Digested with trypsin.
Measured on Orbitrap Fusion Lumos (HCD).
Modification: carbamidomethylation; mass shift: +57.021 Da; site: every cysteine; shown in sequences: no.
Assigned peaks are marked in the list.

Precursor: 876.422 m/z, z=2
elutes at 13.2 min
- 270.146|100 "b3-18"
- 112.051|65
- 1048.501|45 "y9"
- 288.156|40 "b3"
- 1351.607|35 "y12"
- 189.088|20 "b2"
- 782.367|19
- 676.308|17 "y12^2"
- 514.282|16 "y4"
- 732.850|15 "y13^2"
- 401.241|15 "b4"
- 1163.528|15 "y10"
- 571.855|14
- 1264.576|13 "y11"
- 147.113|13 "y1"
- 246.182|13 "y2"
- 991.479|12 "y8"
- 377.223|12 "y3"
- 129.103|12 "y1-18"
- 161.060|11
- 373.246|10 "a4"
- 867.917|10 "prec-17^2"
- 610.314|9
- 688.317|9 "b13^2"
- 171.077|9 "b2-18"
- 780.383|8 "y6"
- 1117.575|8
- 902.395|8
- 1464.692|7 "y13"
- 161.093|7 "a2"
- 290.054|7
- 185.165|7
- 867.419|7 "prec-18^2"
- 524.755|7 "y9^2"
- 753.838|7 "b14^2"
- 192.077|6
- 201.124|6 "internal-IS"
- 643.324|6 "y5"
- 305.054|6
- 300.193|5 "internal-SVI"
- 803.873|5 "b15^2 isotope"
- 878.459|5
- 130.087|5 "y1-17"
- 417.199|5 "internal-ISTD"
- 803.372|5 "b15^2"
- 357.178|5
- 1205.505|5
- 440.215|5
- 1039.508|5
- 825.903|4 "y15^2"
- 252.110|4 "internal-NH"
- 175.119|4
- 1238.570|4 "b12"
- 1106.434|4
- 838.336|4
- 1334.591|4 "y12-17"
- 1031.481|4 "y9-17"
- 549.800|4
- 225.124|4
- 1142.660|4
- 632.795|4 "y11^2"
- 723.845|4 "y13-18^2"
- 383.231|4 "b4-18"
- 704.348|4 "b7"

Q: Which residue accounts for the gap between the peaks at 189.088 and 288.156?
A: A gap of 99.068 fits valine (V), residue mass 99.068.

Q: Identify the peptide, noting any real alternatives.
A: TSVISTDGPNHEHMVK
Estimated confidence: 99%
Alternatives: none

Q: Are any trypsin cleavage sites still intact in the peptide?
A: Zero.

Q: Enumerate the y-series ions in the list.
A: y1, y2, y3, y4, y5, y6, y8, y9, y10, y11, y12, y13 and y15.

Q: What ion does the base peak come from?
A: The ion at m/z 270.146 is b3-18, corresponding to the first 3 residues (TSV), charge 1+ after loss of water.

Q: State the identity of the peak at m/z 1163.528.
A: At m/z 1163.528 the ion is y10, which denotes the last 10 residues (DGPNHEHMVK), charge 1+.